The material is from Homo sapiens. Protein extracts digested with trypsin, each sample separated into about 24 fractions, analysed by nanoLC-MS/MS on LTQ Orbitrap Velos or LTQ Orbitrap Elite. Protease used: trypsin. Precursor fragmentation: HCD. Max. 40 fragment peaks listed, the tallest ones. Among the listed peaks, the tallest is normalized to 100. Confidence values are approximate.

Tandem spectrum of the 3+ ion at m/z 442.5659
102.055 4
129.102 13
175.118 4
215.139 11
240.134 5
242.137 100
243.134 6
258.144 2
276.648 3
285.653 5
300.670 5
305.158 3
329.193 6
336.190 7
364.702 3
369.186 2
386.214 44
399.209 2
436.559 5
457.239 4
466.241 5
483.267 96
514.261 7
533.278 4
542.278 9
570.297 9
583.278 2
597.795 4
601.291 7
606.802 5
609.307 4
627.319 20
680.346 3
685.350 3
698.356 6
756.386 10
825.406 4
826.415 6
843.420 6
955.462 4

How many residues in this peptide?
14 residues in total.

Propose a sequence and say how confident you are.
LEKEGAAGSPGGPR [99%]

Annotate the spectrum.
y1 (175.118), y3 (329.193), y4 (386.214), y5 (483.267), y5^2 (242.137), y6 (570.297), y6^2 (285.653), y7 (627.319), y8 (698.356), y10 (826.415), y11 (955.462), y12^2 (542.278), y13^2 (606.802), b2 (243.134), b8 (756.386), b9 (843.420), y4-NH3 (369.186), y5-NH3 (466.241), y6-H2O^2 (276.648), y7-H2O (609.307), y7-H2O^2 (305.158), y8-H2O (680.346), y12-H2O^2 (533.278), y13-H2O^2 (597.795), b9-H2O (825.406), a2 (215.139), parent-H2O^3 (436.559), internal-EK-H2O (240.134), internal-EK (258.144), Imm-E (102.055)

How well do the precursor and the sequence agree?
By calculation the m/z is 442.5651, which means an error of +1.8 ppm.

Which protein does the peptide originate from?
Smoothelin (SMTN, P53814), residues 771 to 784.

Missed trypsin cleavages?
Total missed: 1 (after K3).

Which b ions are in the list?
b2, b8 and b9.